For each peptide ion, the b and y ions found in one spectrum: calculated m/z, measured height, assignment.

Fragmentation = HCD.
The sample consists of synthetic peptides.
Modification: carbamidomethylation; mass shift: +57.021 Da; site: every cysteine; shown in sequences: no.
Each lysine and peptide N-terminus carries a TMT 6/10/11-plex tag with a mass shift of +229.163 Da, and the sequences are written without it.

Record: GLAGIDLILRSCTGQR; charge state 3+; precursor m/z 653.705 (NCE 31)
	602.335/999 y10²⁺
	756.445/577 b6
	892.998/230 b15²⁺
	175.119/154 y1
	869.529/154 b7
	708.309/115 y6
	528.334/77 b4
	626.403/77 b10²⁺
	780.420/77 y14²⁺
	828.969/77 b14²⁺
	400.276/38 b2
	471.313/38 b3
	800.458/38 b13²⁺
	982.613/38 b8

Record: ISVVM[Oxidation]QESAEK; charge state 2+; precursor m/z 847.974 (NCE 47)
	430.286/999 b2
	343.254/679 b1
	376.276/360 y1
	529.355/350 b3
	628.423/130 b4
	505.318/120 y2
	576.355/100 y3
	663.387/70 y4
	792.430/30 y5
	920.489/20 y6

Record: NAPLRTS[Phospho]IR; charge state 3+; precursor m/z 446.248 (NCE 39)
	415.250/999 b2
	175.119/400 y1
	344.213/250 b1
	288.203/200 y2
	391.248/130 b5²⁺
	625.387/90 b4
	512.303/60 b3
	441.772/30 b6²⁺

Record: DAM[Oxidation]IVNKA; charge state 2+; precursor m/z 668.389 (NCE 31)
	345.197/999 b1
	561.356/816 y3
	623.865/500 b7²⁺
	773.508/500 y5
	416.234/450 b2
	775.422/433 b5
	563.270/400 b3
	676.354/316 b4
	991.581/266 y7
	889.465/233 b6
	447.313/216 y2
	920.544/133 y6

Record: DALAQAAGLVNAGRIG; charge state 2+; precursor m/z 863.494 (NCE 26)
	345.197/999 b1
	529.318/909 b3
	856.500/909 y9
	769.436/879 b14²⁺
	600.355/869 b4
	825.978/849 b15²⁺
	927.510/789 b8
	799.451/769 b6
	728.414/709 b5
	870.488/639 b7
	416.234/559 b2
	998.574/539 y11
	1197.670/500 y13
	1126.633/450 y12
	1381.764/390 b13
	587.326/350 y6
	1139.662/320 b10
	1310.754/320 y14
	686.394/280 y7
	1040.594/230 b9
	402.246/170 y4
	473.283/110 y5
	189.123/80 y2

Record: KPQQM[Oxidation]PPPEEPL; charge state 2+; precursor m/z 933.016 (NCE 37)
	587.428/999 b1
	229.155/625 y2
	940.598/516 b4
	681.345/450 y6
	778.398/362 y7
	1087.633/241 b5
	592.847/219 b6²⁺
	812.539/110 b3
	132.102/66 y1
	584.293/66 y5
	754.421/66 b9²⁺
	818.942/44 b10²⁺
	641.373/33 b7²⁺
	358.197/22 y3
	684.481/22 b2
	1184.686/11 b6

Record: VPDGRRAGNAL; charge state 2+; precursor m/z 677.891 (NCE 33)
	541.318/999 b3
	329.239/929 b1
	814.464/779 y8
	513.776/440 y10²⁺
	612.344/380 b10²⁺
	407.736/290 y8²⁺
	1026.544/210 y10
	598.340/140 b4
	601.342/120 y6
	455.775/80 b6²⁺
	576.825/70 b9²⁺
	754.441/50 b5
	519.804/40 b8²⁺

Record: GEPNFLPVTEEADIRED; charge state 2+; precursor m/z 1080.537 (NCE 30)
	532.273/999 y4
	416.234/629 b2
	887.482/569 b6
	1273.591/380 y11
	774.398/270 b5
	1628.801/200 b13
	1014.018/150 b16²⁺
	949.497/120 b15²⁺
	1744.839/110 y15
	718.337/80 y6
	1083.604/80 b8
	1386.675/70 y12
	419.188/60 y3
	627.330/60 b4
	847.379/60 y7
	1077.469/60 y9
	287.192/50 b1
	1313.694/40 b10
	872.923/30 y15²⁺
	984.535/30 b7
	1442.736/30 b11
	513.287/20 b3